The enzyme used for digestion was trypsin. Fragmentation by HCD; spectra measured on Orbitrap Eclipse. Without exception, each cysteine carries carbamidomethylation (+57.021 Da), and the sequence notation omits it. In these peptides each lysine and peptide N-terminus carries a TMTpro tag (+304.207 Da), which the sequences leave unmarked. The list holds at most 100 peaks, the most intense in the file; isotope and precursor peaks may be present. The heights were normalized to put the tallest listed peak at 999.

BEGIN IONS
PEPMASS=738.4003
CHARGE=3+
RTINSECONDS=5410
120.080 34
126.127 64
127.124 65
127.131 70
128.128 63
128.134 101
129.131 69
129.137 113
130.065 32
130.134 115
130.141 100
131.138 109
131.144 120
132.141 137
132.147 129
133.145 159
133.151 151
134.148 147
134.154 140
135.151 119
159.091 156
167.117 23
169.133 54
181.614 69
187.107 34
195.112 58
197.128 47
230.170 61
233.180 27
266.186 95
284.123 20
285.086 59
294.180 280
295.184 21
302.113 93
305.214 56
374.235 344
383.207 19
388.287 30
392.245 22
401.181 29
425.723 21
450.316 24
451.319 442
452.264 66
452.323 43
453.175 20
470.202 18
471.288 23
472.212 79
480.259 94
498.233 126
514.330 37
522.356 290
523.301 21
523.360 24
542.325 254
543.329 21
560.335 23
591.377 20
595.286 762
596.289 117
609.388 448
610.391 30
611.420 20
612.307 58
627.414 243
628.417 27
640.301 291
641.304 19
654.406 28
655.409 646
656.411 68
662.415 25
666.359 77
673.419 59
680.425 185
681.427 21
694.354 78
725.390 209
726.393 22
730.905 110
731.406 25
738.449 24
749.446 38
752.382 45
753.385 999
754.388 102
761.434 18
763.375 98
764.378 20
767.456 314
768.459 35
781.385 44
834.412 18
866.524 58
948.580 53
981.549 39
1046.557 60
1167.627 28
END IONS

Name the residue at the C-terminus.
Lysine, K.

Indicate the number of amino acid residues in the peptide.
15 residues.

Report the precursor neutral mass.
2212.179 Da, the result of (m/z minus 1.00728) times 3.

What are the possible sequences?
S[Phospho]PALPPVWDVSASAK (confident)

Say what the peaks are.
753.385 is b4, 595.286 is internal PPVWD, 655.409 is b4-H3PO4, 609.388 is y3, 451.319 is y1, 767.456 is y5, 640.301 is b3, 522.356 is y2, 294.180 is internal PPV, 542.325 is b3-H3PO4, 725.390 is a4, 680.425 is y4, 133.145 is reporter ion, 159.091 is W immonium, 133.151 is reporter ion, 134.148 is reporter ion, 134.154 is reporter ion, 132.141 is reporter ion, 132.147 is reporter ion, 498.233 is internal PVWD, 131.144 is reporter ion, 135.151 is reporter ion, 596.289 is internal PPVWD 13C, 130.134 is reporter ion, 129.137 is reporter ion, 730.905 is y11++, 131.138 is reporter ion, 754.388 is b4 13C, 128.134 is reporter ion, 130.141 is reporter ion, 480.259 is internal PPVW, 302.113 is internal WD, 472.212 is b1, 694.354 is internal PPVWDV, 127.131 is reporter ion, 129.131 is reporter ion, 656.411 is b4-H3PO4 13C, 127.124 is reporter ion, 126.127 is reporter ion, 128.128 is reporter ion, 1046.557 is b7, 866.524 is y6, 195.112 is internal PP, 612.307 is a3, 305.214 is tag ion, 169.133 is internal PV-CO, 948.580 is b7-H3PO4, 197.128 is internal PV, 452.323 is y1 13C, 981.549 is y7, 749.446 is y5-H2O, 768.459 is y5 13C, 187.107 is internal VS, 610.391 is y3 13C, 401.181 is internal VWD, 1167.627 is y8, 731.406 is y11++ 13C, 662.415 is y4-H2O, 523.360 is y2 13C, 167.117 is internal PP-CO, 471.288 is b2-H3PO4, 726.393 is a4 13C, 543.329 is b3-H3PO4 13C, 295.184 is internal PPV 13C, 681.427 is y4 13C, 591.377 is y3-H2O, 383.207 is internal PVW, 641.304 is b3 13C

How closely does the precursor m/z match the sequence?
m/z calculated: 738.4003. Resulting error: 0.0 ppm.

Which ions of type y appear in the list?
y1, y2, y3, y4, y5, y6, y7, y8 and y11.

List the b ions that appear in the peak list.
b1, b3, b4 and b7.

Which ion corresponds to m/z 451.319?
The ion y1 gives the peak at m/z 451.319; it corresponds to the last residue (K), charge 1+.